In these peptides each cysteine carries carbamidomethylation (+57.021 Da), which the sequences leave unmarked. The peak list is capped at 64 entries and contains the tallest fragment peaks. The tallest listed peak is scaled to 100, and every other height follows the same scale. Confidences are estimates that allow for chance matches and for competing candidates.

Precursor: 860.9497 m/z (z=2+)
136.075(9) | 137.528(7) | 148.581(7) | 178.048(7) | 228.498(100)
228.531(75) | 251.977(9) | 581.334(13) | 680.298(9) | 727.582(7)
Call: ENLPVVILYAEM[Oxidation]GTR (0.60); alternatively other (0.40)
Measured neutral mass: 1719.885 Da
Peak identities: y6 (680.298) | Y immonium (136.075)

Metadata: Sample from Homo sapiens. Cells lysed in TEAB/SDC, reduced with TCEP, alkylated with iodoacetamide, trypsin-digested, SDC removed with TFA, desalted; 500 ng on a PepMap C18 nanoLC, 100 min gradient, Orbitrap Exploris 480, DDA Top40 with HCD. Recorded for this sample: strain: A549; material: cells. Digestion: trypsin. Acquired on Orbitrap Exploris 480 with HCD.